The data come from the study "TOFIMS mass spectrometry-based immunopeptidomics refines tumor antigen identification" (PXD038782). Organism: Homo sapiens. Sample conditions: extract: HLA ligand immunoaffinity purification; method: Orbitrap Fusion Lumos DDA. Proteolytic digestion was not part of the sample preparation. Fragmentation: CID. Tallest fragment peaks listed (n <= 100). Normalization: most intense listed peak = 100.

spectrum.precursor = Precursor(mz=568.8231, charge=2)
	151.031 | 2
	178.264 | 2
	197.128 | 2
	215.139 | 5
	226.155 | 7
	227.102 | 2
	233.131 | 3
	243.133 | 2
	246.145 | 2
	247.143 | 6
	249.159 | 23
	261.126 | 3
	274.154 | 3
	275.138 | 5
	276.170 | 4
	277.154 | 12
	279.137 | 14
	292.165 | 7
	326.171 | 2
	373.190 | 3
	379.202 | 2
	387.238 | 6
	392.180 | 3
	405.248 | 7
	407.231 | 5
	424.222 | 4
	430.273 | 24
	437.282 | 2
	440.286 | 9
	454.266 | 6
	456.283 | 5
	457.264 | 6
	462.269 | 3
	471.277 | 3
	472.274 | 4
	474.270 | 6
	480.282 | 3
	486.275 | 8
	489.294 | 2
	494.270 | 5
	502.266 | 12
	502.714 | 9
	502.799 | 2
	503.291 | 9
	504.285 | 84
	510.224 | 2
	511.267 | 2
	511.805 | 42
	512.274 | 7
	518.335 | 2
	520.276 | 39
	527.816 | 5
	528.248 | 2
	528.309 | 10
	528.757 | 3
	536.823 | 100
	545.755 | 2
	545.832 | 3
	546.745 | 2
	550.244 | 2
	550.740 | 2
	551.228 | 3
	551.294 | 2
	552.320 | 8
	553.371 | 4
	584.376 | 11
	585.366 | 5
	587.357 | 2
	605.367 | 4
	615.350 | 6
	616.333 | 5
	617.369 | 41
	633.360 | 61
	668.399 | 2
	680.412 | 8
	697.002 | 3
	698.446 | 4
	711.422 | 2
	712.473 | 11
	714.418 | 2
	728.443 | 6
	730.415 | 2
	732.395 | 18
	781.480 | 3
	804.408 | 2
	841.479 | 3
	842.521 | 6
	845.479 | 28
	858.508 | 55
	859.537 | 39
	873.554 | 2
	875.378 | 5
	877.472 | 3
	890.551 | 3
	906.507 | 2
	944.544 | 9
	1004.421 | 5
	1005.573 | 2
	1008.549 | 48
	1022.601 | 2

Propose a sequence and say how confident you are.
KYLDIPKM[Oxidation]L
Confidence: very high

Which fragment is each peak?
536.823  precursor-CH4SO++
504.285  y4
633.360  b5
858.508  b7
1008.549  y8
617.369  y5
520.276  b4
845.479  y7
732.395  y6
279.137  y2
502.266  b4-H2O
944.544  y8-CH4SO
440.286  y4-CH4SO
486.275  y4-H2O
405.248  b3
292.165  b2
226.155  internal-PK
615.350  b5-H2O
387.238  b3-H2O
454.266  internal-DIPK
275.138  b2-NH3
494.270  b8-H2O++
616.333  b5-NH3
407.231  y3
215.139  y2-CH4SO
553.371  y5-CH4SO
605.367  a5
392.180  internal-YLD
781.480  y7-CH4SO
274.154  b2-H2O
841.479  b7-NH3
261.126  y2-H2O
373.190  internal-PKM[Oxidation]
668.399  y6-CH4SO
326.171  internal-DIP
730.415  b6
Likely interfering peptide: IYFKKPLNI, charge 2, m/z 568.35; its peaks: y2 246.145, b2 277.154, b3 424.222, y4 456.283, b4 552.320, y5 584.376, b5 680.412, y6 712.473, y7 859.537, b7 890.551, y8 1022.601